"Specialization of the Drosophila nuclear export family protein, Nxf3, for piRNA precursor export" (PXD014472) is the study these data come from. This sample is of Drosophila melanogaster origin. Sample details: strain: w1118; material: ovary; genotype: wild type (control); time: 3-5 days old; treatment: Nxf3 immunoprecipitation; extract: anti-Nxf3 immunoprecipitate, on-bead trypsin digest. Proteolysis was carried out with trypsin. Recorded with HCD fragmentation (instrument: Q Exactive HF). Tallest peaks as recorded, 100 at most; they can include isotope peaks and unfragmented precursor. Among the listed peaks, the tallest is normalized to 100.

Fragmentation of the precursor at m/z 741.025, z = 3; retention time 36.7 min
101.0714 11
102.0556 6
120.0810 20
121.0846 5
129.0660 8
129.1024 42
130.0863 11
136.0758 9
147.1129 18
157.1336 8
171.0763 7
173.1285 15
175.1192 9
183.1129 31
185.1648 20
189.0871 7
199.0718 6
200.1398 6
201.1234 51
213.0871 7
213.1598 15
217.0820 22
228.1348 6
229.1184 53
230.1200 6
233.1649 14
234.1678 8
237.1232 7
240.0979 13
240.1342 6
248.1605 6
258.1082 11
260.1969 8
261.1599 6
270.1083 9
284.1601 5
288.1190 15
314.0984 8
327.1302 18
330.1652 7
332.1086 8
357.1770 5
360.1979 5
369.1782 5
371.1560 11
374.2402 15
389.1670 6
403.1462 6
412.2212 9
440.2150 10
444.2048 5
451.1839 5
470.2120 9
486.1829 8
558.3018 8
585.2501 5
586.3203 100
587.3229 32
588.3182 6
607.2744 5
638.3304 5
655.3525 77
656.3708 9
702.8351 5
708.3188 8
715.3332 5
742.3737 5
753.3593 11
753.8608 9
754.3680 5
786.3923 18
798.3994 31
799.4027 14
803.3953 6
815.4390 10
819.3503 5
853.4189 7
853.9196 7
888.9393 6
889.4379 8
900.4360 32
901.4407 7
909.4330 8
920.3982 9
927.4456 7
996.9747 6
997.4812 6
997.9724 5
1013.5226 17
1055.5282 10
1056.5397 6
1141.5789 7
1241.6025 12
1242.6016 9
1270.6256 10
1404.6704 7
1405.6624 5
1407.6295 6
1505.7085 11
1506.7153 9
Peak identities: 586.3203 is y5, 229.1184 is b2, 201.1234 is a2, 129.1024 is y1-H2O, 587.3229 is y5 isotope, 798.3994 is y7, 327.1302 is int(PDN), 147.1129 is y1, 374.2402 is y3, 288.1190 is int(TDA), 799.4027 is y7 isotope, 1241.6025 is y11, 753.3593 is y13²⁺, 1505.7085 is y13, 130.0863 is y1-NH3, 440.2150 is int(PDNI), 1055.5282 is y9, 270.1083 is int(TDA-H2O), 1242.6016 is y11 isotope, 136.0758 is immonium Y, 1506.7153 is y13 isotope, 753.8608 is y13²⁺ isotope, 332.1086 is int(DTD), 260.1969 is y2, 909.4330 is y8-H2O, 314.0984 is int(DTD-H2O), 889.4379 is y16²⁺ isotope, 1404.6704 is y12, 853.9196 is y15²⁺ isotope, 927.4456 is y8, 853.4189 is y15²⁺, 330.1652 is b3, 403.1462 is int(DTDA), 389.1670 is int(TDAT), 997.4812 is y18²⁺ isotope, 1056.5397 is y9 isotope, 996.9747 is y18²⁺, 888.9393 is y16²⁺, 102.0556 is immonium E, 230.1200 is b2 isotope, 1405.6624 is y12 isotope, 702.8351 is y12²⁺, 754.3680 is y13²⁺ 2nd isotope, 451.1839 is int(TYGE)
Candidate: LDTDATVTYGEKEPDPDNIK
Match confidence: 99%
Formula: C95H149N23O38
Matched intensity: 52%
Precursor neutral mass: 2220.053 Da
Residues the ladder does not order: L1-D2, T6-V7, G10-E11, P14-D15, P16-D17
Likely interfering peptide: IVEQLNMPPTGQR/2 at m/z 741.89, with 175.1192 is y1, 213.1598 is b2, 360.1979 is y3, 558.3018 is y5, 655.3525 is y6, 786.3923 is y7, 900.4360 is y8, 1013.5226 is y9, 1141.5789 is y10, 1270.6256 is y11